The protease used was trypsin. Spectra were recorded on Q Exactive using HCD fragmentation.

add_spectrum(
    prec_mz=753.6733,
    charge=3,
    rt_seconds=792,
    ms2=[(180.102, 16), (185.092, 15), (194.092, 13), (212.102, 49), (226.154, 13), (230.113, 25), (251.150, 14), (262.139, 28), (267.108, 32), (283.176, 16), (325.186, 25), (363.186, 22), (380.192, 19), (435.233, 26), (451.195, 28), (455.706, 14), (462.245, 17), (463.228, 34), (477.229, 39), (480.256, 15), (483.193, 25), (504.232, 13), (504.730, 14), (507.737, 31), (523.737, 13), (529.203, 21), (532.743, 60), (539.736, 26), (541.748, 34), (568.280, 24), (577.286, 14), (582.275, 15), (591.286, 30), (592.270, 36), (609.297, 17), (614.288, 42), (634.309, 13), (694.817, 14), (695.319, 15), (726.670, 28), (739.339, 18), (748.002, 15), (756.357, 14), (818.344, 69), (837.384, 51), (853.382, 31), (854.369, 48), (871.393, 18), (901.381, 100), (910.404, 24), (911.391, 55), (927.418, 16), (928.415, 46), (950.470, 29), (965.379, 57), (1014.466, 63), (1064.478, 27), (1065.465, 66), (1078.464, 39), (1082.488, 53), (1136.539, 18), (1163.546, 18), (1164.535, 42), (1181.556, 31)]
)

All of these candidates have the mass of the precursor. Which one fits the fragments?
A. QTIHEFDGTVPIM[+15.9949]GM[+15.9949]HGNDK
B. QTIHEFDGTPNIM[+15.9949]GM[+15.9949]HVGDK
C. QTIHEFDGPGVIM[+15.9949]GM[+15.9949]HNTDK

Option C, QTIHEFDGPGVIM[+15.9949]GM[+15.9949]HNTDK. Matched ions (b and y): 8 for A, 8 for B and 19 for C.

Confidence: almost certain
Fragment ions:
m/z 212.102: b2-H2O
m/z 230.113: b2
m/z 251.150: internal IH
m/z 262.139: y2
m/z 267.108: internal HE
m/z 325.186: b3-H2O
m/z 363.186: y3
m/z 380.192: internal IHE
m/z 451.195: y8-CH4SO 2+
m/z 455.706: b8-H2O 2+
m/z 462.245: b4-H2O
m/z 463.228: b4-NH3
m/z 477.229: y4
m/z 480.256: b4
m/z 483.193: y8 2+
m/z 504.232: b9-H2O 2+
m/z 504.730: b9-H2O 2+ isotope
m/z 507.737: y9-CH4SO 2+
m/z 529.203: internal HEFD
m/z 532.743: b10-H2O 2+
m/z 539.736: y9 2+
m/z 541.748: b10 2+
m/z 582.275: b11-H2O 2+
m/z 591.286: b11 2+
m/z 592.270: b5-NH3
m/z 609.297: b5
m/z 614.288: y5
m/z 694.817: y13 2+
m/z 695.319: y13 2+ isotope
m/z 739.339: b6-NH3
m/z 748.002: prec-NH3 3+
m/z 818.344: y7
m/z 853.382: b7-H2O
m/z 854.369: b7-NH3
m/z 871.393: b7
m/z 901.381: y8-CH4SO
m/z 910.404: b8-H2O
m/z 911.391: b8-NH3
m/z 928.415: b8
m/z 965.379: y8
m/z 1014.466: y9-CH4SO
m/z 1064.478: b10-H2O
m/z 1065.465: b10-NH3
m/z 1078.464: y9
m/z 1082.488: b10
m/z 1163.546: b11-H2O
m/z 1164.535: b11-NH3
m/z 1181.556: b11